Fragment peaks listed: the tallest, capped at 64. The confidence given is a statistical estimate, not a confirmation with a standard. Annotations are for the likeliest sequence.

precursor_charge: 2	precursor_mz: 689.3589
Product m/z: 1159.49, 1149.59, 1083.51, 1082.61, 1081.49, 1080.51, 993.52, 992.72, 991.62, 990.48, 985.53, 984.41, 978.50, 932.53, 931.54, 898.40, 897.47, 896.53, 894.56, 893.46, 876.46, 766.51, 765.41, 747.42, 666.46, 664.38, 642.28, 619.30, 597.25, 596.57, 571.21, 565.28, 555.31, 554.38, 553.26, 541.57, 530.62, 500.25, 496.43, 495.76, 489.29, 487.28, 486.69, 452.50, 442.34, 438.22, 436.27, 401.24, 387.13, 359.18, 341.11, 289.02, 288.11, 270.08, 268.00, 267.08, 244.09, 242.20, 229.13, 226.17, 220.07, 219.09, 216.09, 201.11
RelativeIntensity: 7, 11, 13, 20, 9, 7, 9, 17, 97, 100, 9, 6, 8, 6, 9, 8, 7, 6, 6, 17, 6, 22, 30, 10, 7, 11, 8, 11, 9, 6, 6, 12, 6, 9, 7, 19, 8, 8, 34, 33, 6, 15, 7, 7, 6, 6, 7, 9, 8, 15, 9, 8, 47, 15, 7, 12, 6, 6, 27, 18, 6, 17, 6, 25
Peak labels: 496.43 [y9++]; 229.13 [b2]; 201.11 [a2 or y2-H2O]; 219.09 [y2]; 487.28 [y9-H2O++]; 359.18 [a4]; 619.30 [y6]; 1149.59 [y11]; 747.42 [y7]; 500.25 [b5-H2O]; 387.13 [b4]; 1159.49 [b11]; 896.53 [b9-NH3]
Interpretation: VETGMIKPGM(ox)VVT
Match confidence: 95%
Lower-ranked matches: none
Modifications: oxidation on M10
Elemental formula: C59H104N14O19S2
Share of listed intensity explained: 21%
Cleavages seen: 5 of 12
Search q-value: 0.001
Observed mass: 1376.703 Da
Specificity: one end was not made by the enzyme
Stretches of unproven order: V1-E2, T3-G4, M5-I6, P8-V11, V12-T13

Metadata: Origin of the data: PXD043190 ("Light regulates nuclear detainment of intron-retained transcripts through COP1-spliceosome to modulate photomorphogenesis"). Sample species: Arabidopsis thaliana. The sample: genotype: DCS6 overexpression (YFP tag); treatment: immunoprecipitation bait DCS6 (YFP tag). Peptides were generated by digestion with trypsin. Spectra from Orbitrap Fusion, fragmentation method HCD. Fragment masses are of low resolution, good to about 0.5 m/z.